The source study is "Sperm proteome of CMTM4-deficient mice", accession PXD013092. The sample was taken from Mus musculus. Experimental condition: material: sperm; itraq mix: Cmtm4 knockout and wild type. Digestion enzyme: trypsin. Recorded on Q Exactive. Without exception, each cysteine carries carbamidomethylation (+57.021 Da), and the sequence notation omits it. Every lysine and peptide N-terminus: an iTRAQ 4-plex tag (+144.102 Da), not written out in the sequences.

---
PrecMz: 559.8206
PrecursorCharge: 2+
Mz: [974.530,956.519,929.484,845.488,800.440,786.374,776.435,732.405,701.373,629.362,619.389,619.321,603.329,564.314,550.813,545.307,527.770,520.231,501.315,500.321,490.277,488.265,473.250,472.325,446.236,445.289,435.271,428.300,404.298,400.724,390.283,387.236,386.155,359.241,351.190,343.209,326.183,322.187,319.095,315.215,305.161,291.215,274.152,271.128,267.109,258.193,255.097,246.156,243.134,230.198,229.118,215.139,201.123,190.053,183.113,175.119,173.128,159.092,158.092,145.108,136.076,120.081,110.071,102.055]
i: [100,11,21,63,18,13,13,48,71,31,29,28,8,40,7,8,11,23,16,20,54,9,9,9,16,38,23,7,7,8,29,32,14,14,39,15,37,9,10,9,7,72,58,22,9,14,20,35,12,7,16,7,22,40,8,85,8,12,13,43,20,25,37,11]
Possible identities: {"EILEFPAR": 0.99}
Error: +1.2 ppm
Explained intensity: 42%
Backbone bonds with an ion: 7 of 7
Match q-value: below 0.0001
Neutral mass: 1117.627 Da
Order not fixed by the main ion series: none
Fragment assignments: imm E 102.055, imm F 120.081, intact tag 145.108, y1-NH3 158.092, y1 175.119, y2 246.156, b1 274.152, y3-NH3 326.183, y3 343.209, a2 359.241, b2 387.236, a3 472.325, y4-NH3 473.250, y4 490.277, b3 500.321, parent-H2O^2+ 550.813, y5 619.321, b4 629.362, y6 732.405, b5 776.435, y7 845.488